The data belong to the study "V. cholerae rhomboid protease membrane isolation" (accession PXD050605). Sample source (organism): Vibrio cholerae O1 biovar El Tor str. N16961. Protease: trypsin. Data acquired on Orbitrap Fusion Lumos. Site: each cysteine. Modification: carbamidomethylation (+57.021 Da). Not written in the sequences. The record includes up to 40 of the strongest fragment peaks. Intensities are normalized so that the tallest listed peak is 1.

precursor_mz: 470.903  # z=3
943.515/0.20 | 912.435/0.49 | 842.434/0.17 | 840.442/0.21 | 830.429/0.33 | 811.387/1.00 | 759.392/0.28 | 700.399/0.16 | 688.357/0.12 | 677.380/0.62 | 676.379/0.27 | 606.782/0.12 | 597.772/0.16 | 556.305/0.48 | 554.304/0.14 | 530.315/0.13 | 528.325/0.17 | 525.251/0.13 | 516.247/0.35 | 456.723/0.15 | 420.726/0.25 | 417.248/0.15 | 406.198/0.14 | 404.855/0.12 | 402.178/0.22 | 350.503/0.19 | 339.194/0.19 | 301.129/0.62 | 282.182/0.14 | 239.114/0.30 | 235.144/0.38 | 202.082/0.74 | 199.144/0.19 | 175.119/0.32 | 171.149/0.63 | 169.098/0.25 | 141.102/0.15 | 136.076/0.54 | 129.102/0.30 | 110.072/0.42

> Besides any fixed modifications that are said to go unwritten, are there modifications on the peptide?
None to report.

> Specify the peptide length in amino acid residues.
It contains 11 residues.

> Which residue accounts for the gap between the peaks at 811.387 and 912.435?
Gap: 101.048 | Match: threonine (T) | Residue mass: 101.048

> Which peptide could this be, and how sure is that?
VVYHTPCHLER
Match confidence: very high, 99%

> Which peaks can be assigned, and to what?
- 110.072: immonium H
- 136.076: immonium Y
- 171.149: a2
- 175.119: y1
- 199.144: b2
- 239.114: internal HT
- 301.129: internal YH
- 350.503: y8+++
- 402.178: internal YHT
- 404.855: y9+++
- 406.198: y6++
- 417.248: y3
- 456.723: y7++
- 516.247: y8-H2O++
- 525.251: y8++
- 554.304: y4
- 597.772: y9-H2O++
- 606.782: y9++
- 811.387: y6
- 912.435: y7